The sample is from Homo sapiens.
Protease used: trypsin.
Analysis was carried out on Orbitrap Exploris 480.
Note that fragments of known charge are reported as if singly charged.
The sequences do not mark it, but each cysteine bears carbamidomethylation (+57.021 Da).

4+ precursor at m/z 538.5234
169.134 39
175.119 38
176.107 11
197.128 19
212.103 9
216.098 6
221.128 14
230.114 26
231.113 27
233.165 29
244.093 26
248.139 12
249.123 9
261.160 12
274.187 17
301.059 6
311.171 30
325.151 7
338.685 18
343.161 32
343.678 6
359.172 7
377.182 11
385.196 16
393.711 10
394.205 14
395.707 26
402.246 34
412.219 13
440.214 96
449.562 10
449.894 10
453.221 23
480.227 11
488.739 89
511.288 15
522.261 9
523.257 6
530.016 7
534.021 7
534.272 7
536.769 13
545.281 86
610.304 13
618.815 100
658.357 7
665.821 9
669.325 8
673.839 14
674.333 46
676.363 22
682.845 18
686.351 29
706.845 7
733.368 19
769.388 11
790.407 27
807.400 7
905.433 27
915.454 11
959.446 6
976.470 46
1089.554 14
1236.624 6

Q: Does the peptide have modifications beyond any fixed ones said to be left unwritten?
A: No.

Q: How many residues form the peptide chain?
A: 18 residues in total.

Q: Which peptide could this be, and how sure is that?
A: PVNEVFTQFLADNHHQVR, 99%

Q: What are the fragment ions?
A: y(10)^2+ = 618.82, b(4) = 440.21, y(8)^2+ = 488.74, y(9)^2+ = 545.28, y(8) = 976.47, y(11)-17^2+ = 674.33, a(2) = 169.13, y(1) = 175.12, y(3) = 402.25, internal VNE = 343.16, b(3) = 311.17, internal FL-28 = 233.17, b(6) = 686.35, y(6) = 790.41, y(7) = 905.43, internal FT-18 = 231.11, internal NE = 244.09, internal TQ = 230.11, y(6)^2+ = 395.71, y(7)^2+ = 453.22, y(5) = 676.36, y(12)^2+ = 733.37, b(2) = 197.13, y(11)^2+ = 682.85, y(5)^2+ = 338.69, y(2) = 274.19, y(9) = 1089.55, internal FT-28 = 221.13, y(11)-18^2+ = 673.84, y(9)-17^2+ = 536.77, y(10)-17^2+ = 610.30, a(4) = 412.22, internal FL = 261.16, internal FTQ = 377.18, b(7)-18 = 769.39, y(8)-17^2+ = 480.23, b(8) = 915.45, b(5)-17 = 522.26, internal TQ-18 = 212.10, internal FT = 249.12, b(6)-17 = 669.33, precursor-17^4+ = 534.27, internal VNE-18 = 325.15, internal FTQ-18 = 359.17, precursor-18^4+ = 534.02, a(6) = 658.36, y(8)-17 = 959.45, internal NE-28 = 216.10, y(10) = 1236.62

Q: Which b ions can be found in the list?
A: b2, b3, b4, b6 and b8.

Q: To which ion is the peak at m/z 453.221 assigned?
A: Ion: y(7)^2+. m/z: 453.221. Corresponds to the last 7 residues (DNHHQVR), charge 2+.

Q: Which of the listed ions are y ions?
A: y1, y2, y3, y5, y6, y7, y8, y9, y10, y11 and y12.

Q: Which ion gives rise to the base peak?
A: m/z 618.815 is y(10)^2+: the last 10 residues (FLADNHHQVR), charge 2+.